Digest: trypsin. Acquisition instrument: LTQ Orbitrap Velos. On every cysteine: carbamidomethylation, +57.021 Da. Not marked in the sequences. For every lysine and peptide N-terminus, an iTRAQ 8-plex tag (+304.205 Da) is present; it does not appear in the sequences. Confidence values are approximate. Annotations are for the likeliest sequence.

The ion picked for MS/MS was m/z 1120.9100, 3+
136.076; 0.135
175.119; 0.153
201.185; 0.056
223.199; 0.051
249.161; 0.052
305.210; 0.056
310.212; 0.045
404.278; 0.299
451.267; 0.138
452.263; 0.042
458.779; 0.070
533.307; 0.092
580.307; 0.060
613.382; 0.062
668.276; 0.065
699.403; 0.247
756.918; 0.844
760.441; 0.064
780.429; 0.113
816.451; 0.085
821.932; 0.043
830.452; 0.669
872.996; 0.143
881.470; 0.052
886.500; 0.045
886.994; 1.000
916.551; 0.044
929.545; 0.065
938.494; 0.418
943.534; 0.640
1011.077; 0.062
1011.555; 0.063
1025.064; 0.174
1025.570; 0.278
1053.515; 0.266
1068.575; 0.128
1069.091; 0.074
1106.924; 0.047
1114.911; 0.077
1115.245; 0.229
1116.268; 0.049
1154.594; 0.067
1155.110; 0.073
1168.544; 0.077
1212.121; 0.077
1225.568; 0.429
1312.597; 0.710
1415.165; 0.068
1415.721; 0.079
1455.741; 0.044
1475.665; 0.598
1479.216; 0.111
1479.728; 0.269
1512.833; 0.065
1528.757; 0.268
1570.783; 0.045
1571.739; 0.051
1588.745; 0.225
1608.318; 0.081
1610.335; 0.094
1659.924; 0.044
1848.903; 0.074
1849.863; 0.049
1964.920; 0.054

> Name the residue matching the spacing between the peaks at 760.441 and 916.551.
gap=156.110; residue=arginine (R); residue mass=156.101

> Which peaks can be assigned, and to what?
- 175.119: y1 +R
- 451.267: y3 +YL
- 580.307: y4 +E
- 780.429: y6 +SL
- 881.470: y7 +T
- 938.494: y8 +G
- 1053.515: y9 +D
- 1168.544: y10 +D
- 1225.568: y11 +G
- 1312.597: y12 +S
- 1475.665: y13 +Y
- 1588.745: y14 +L
- 1848.903: y16 +FL
- 1479.216: y26^2
- 404.278: b1 +V
- 760.441: b4 +EQV
- 916.551: b5 +R
- 458.779: b5^2
- 613.382: b8^2 +PLV
- 699.403: b10^2 +GD
- 1512.833: b11 +D
- 756.918: b11^2
- 830.452: b12^2 +F
- 886.994: b13^2 +L
- 943.534: b14^2 +L
- 1025.064: b15^2 +Y
- 1068.575: b16^2 +S
- 1154.594: b18^2 +GD
- 1212.121: b19^2 +D
- 1455.741: b24^2
- 1571.739: y14-17
- 821.932: b12-17^2
- 1528.757: b25-17^2
- 1114.911: prec-18^3
- 1115.245: prec-17^3
- 310.212: internal PLV
- 136.076: Y immonium
- 305.210: whole tag
- 1025.570: b15^2 iso1
- 1479.728: y26^2 iso1

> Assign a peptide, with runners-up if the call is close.
VEQVRPLVGDDFLLYSGDDGTSLEYLR, high, 99%

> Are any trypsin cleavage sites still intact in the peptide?
Zero.

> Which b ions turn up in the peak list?
b1, b4, b5, b8, b10, b11, b12, b13, b14, b15, b16, b18, b19 and b24.